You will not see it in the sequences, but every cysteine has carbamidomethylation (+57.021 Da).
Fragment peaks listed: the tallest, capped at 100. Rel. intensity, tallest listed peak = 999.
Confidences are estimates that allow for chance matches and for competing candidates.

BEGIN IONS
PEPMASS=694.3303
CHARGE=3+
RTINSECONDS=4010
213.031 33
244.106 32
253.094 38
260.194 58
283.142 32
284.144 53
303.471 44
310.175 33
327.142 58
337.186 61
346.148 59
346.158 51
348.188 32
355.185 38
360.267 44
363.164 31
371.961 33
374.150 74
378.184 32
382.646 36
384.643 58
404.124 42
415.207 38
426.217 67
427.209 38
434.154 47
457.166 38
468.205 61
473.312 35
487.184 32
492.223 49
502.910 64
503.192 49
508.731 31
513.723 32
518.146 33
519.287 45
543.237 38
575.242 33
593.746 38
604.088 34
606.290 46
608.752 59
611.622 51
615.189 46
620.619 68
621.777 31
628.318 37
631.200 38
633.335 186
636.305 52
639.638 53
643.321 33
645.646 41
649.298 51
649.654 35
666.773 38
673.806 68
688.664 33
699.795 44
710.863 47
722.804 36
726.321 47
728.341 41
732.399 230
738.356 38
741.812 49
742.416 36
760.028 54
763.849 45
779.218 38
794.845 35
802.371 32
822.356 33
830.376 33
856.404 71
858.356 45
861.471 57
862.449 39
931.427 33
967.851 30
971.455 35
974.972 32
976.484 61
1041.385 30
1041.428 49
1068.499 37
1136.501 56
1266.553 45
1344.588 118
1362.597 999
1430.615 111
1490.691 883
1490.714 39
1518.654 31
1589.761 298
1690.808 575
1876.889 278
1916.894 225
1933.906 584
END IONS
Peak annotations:
internal GW: 244.106
y2: 260.194
internal VNC: 374.150
b4: 492.223
internal EVNC: 503.192
internal PECDE: 631.200
y5: 633.335
b11-NH3²⁺: 666.773
y6: 732.399
y9: 1136.501
y11-H2O: 1344.588
y11: 1362.597
y12: 1490.691
y13: 1589.761
y14: 1690.808
y15: 1876.889
y16: 1933.906
Ranking:
1. FGWTVKPECDEVNCVLK, 0.99
Calculated mass: 2079.9758 Da
Precursor error: -3.2 ppm
Share of listed intensity explained: 55%
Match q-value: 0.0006
Precursor neutral mass: 2079.969 Da

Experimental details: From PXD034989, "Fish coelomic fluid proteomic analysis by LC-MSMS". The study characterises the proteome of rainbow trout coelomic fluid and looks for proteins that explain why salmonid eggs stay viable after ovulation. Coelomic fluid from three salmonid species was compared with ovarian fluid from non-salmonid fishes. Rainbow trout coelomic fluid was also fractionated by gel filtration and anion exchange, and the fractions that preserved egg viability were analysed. The proteins underwent trypsin digestion. The data come from timsTOF Pro.